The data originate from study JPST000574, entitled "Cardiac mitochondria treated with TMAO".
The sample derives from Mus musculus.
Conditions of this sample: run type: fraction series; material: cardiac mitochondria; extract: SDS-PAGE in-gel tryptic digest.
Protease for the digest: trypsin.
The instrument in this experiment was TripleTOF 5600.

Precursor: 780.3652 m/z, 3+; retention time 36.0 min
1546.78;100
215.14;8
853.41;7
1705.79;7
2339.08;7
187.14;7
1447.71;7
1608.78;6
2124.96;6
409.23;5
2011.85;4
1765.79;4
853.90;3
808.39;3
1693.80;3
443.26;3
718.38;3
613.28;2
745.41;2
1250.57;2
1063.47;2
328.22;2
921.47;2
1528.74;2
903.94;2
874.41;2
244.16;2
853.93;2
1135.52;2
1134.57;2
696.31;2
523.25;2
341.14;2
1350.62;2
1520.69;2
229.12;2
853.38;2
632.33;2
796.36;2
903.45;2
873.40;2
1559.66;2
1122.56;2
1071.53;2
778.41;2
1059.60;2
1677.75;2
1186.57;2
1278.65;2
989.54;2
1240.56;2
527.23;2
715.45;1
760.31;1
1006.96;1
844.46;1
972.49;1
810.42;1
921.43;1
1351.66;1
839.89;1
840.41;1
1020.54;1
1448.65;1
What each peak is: 409.23 y3, 613.28 y5, 760.31 y6, 873.40 y7, 972.49 y8, 1135.52 y9, 1250.57 y10, 1520.69 y13, 796.36 y14++, 839.89 y15++, 1765.79 y16, 2011.85 y18, 2124.96 y19, 215.14 b2, 328.22 b3, 443.26 b4, 874.41 y16-H2O++, 1071.53 b11-H2O, 1448.65 b14-H2O, 187.14 a2, 2339.08 p, 523.25 YVIM[+15.9949] internal
Plausible peptides:
* TIIDMSSANGVDYVIM[+15.9949]GM[+15.9949]PHR: 99%
Formula: C98H159N27O33S3
Calculated mass: 2338.0756 Da
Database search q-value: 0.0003
From protein: 2-oxoglutarate dehydrogenase complex component E1 (Ogdh, Q60597)
Protein's organism: Mus musculus
Order not fixed by the main ion series: T1-I2, N9-V11, G17-M18, P19-R21